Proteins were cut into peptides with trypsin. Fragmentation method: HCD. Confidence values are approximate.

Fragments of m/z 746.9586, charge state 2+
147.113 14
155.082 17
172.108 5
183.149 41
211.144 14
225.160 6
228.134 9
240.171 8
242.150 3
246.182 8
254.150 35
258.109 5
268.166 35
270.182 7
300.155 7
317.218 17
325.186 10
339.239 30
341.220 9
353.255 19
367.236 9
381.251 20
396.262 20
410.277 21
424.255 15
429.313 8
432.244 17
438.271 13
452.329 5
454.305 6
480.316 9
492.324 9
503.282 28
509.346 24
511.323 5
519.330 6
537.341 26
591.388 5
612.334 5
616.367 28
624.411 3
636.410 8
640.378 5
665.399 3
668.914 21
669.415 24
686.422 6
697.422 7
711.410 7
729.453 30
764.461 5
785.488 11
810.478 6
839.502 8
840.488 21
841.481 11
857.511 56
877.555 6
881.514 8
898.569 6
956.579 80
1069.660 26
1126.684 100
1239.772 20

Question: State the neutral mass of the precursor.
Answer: Neutral mass = 2 × (m/z − 1.00728) = 1491.903 Da.

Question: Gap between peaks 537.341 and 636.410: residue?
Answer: Gap of 99.069 observed, consistent with residue mass 99.068 for valine (V).

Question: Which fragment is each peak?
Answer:
147.113: y1 +K
246.182: y2 +V
317.218: y3 +A
432.244: y4 +D
503.282: y5 +A
616.367: y6 +L
729.453: y7 +L
857.511: y8 +Q
956.579: y9 +V
1069.660: y10 +L
1126.684: y11 +G
1239.772: y12 +L
668.914: y13 2+ +P
697.422: y14 2+ +G
254.150: b3 +VGP
367.236: b4 +L
424.255: b5 +G
537.341: b6 +L
636.410: b7 +V
764.461: b8 +Q
877.555: b9 +L
839.502: y8-H2O
840.488: y8-NH3
519.330: b6-H2O
339.239: a4
396.262: a5
509.346: a6
155.082: int. GP
183.149: int. PL-CO
211.144: int. PL
228.134: int. VQ
242.150: int. QL
258.109: int. ADA
268.166: int. GPL
270.182: int. GLV
300.155: int. LAD
325.186: int. GPLG
341.220: int. LVQ
381.251: int. PLGL
454.305: int. LVQL
480.316: int. PLGLV
669.415: y13 2+ isotope

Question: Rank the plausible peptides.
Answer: VGPLGLVQLLADAVK
Reliability: 99%

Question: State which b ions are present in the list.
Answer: b3, b4, b5, b6, b7, b8 and b9.